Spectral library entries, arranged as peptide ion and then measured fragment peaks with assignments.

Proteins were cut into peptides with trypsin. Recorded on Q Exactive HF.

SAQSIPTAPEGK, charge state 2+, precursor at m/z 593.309
* 120.08 -> 12
* 129.07 -> 7
* 129.10 -> 72 "y1-H2O"
* 130.09 -> 7 "y1-NH3"
* 131.08 -> 21 "a2"
* 136.08 -> 14
* 141.10 -> 4
* 147.11 -> 12 "y1"
* 156.08 -> 7
* 159.08 -> 15 "b2"
* 159.09 -> 5
* 169.13 -> 6
* 171.08 -> 8
* 173.13 -> 7
* 175.12 -> 18
* 181.06 -> 7
* 181.10 -> 10 "internal-PT-H2O"
* 183.11 -> 5
* 185.09 -> 4
* 186.12 -> 7 "y2-H2O"
* 187.11 -> 4 "y2-NH3"
* 198.09 -> 33 "internal-QS-H2O"
* 199.07 -> 8
* 199.11 -> 8 "internal-PT"
* 200.10 -> 6 "internal-AQ"
* 204.13 -> 31 "y2"
* 213.09 -> 5
* 216.10 -> 9 "internal-QS"
* 221.10 -> 5
* 223.11 -> 5
* 226.12 -> 6
* 227.10 -> 13 "internal-PE"
* 227.14 -> 4
* 240.13 -> 7
* 244.16 -> 5
* 252.13 -> 13 "internal-PTA-H2O"
* 269.12 -> 8 "b3-H2O"
* 270.14 -> 9 "internal-PTA"
* 278.15 -> 5
* 284.12 -> 9 "internal-PEG"
* 285.01 -> 5
* 287.14 -> 10 "b3"
* 294.15 -> 6
* 298.14 -> 5 "internal-APE"
* 302.14 -> 8
* 311.17 -> 8
* 315.17 -> 6 "y3-H2O"
* 323.17 -> 5
* 333.18 -> 5 "y3"
* 341.18 -> 5 "y7-H2O++"
* 355.20 -> 6
* 356.16 -> 42 "b4-H2O"
* 374.17 -> 14 "b4"
* 394.21 -> 5
* 412.22 -> 10 "y4-H2O"
* 430.23 -> 100 "y4"
* 496.24 -> 6 "internal-PTAPE"
* 501.27 -> 21 "y5"
* 530.27 -> 6
* 538.32 -> 5
* 602.31 -> 7 "y6"
* 699.37 -> 82 "y7"
* 701.36 -> 6
* 899.47 -> 5
Probability: 0.99

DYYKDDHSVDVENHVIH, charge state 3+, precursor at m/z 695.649
* 120.07 -> 6
* 129.10 -> 47
* 136.08 -> 78 "imm. Y"
* 141.10 -> 4
* 146.06 -> 5
* 156.08 -> 96 "y1"
* 159.08 -> 16
* 159.11 -> 50 "internal-SV-CO"
* 169.10 -> 4 "internal-SV-H2O"
* 173.13 -> 12
* 175.12 -> 6
* 177.09 -> 5
* 183.15 -> 16
* 187.11 -> 14 "internal-SV"
* 200.14 -> 4
* 201.12 -> 7
* 211.14 -> 7
* 224.11 -> 4
* 226.12 -> 6
* 233.09 -> 6
* 233.13 -> 5
* 237.13 -> 6 "internal-HV"
* 239.11 -> 5
* 244.13 -> 4 "internal-KD"
* 251.10 -> 100 "a2"
* 251.15 -> 8 "y2-H2O"
* 253.09 -> 4 "internal-DH"
* 269.16 -> 31 "y2"
* 279.10 -> 21 "b2"
* 292.17 -> 6 "internal-YK"
* 299.14 -> 6
* 315.17 -> 5
* 351.18 -> 8 "internal-NHV"
* 368.12 -> 4 "internal-DDH"
* 368.23 -> 5 "y3"
* 381.15 -> 6 "internal-ENH"
* 387.22 -> 4
* 452.22 -> 4
* 455.19 -> 5
* 469.19 -> 6 "b7++"
* 480.22 -> 9 "internal-VENH"
* 496.22 -> 5 "internal-KDDH"
* 503.70 -> 6 "b8-H2O++"
* 528.28 -> 6
* 567.25 -> 7
* 595.25 -> 10
* 619.33 -> 5 "y5"
* 619.75 -> 6 "b10++"
* 631.28 -> 9
* 659.28 -> 6
* 666.32 -> 5
* 669.25 -> 5
* 684.38 -> 8
* 715.37 -> 5
* 748.37 -> 5 "y6"
* 755.41 -> 7
* 781.35 -> 6
* 797.34 -> 4
* 800.31 -> 8 "b6"
* 807.40 -> 6
* 847.43 -> 5 "y7"
* 960.41 -> 5
* 962.46 -> 6 "y8"
* 1581.63 -> 5
Probability: 0.99

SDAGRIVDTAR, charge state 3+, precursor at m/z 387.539
* 120.08 -> 17
* 129.10 -> 100
* 130.09 -> 17
* 131.08 -> 20
* 136.08 -> 19
* 138.09 -> 18
* 147.11 -> 20
* 155.12 -> 36
* 157.06 -> 78
* 166.05 -> 38
* 169.10 -> 15
* 175.07 -> 32 "a2"
* 175.12 -> 89 "y1"
* 195.11 -> 16
* 197.10 -> 16
* 202.45 -> 14
* 203.07 -> 28 "b2"
* 217.09 -> 34
* 219.12 -> 53
* 235.62 -> 13
* 252.17 -> 14
* 270.14 -> 19
* 279.82 -> 13
* 288.20 -> 28
* 347.20 -> 59 "y3"
* 363.20 -> 24
* 367.20 -> 28
* 370.25 -> 17
* 462.23 -> 28 "y4"
* 479.78 -> 35 "y9++"
* 561.29 -> 36 "y5"
* 612.35 -> 21
* 674.39 -> 17 "y6"
Probability: 0.99